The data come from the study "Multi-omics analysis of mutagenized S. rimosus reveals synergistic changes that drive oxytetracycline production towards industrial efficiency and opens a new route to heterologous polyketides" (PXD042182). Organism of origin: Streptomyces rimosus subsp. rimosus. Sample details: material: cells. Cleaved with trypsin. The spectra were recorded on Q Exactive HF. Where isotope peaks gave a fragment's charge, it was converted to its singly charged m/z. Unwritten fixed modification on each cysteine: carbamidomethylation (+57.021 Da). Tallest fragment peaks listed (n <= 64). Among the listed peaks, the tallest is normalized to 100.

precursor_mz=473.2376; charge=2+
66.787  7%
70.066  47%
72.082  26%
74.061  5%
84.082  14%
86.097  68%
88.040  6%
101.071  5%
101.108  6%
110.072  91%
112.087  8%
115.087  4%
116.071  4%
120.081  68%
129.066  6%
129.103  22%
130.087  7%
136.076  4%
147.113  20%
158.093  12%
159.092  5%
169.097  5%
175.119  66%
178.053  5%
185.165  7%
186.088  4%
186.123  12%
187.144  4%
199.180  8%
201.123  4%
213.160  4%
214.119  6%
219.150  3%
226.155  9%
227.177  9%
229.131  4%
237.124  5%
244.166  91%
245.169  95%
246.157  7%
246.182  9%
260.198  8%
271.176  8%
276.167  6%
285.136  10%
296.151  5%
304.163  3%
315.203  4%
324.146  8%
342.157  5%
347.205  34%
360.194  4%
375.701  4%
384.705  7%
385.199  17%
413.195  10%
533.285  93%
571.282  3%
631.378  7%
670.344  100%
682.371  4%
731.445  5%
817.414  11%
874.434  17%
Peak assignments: 670.344 -> y5, 533.285 -> y4, 110.072 -> immonium H, 120.081 -> immonium F, 175.119 -> y1, 347.205 -> y3, 385.199 -> a4, 874.434 -> y7, 158.093 -> y1-NH3, 817.414 -> y6, 285.136 -> internal-FH, 413.195 -> b4, 112.087 -> immonium R-NH3, 324.146 -> internal-HW, 276.167 -> y2, 129.066 -> b2, 101.071 -> a2, 296.151 -> internal-HW-CO, 159.092 -> immonium W, 342.157 -> internal-GFH, 74.061 -> immonium T
Peptide: AGFHWATR (almost certain)
Formula: C44H60N14O10
Precursor error: -1.1 ppm
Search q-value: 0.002
Protein match: DNA-directed RNA polymerase subunit beta' (rpoC, A0ABY3Z3N9)
Residues: 714-721
Protein's organism: Streptomyces rimosus
Cleavage: one end was not made by the enzyme
Residues the ladder does not order: none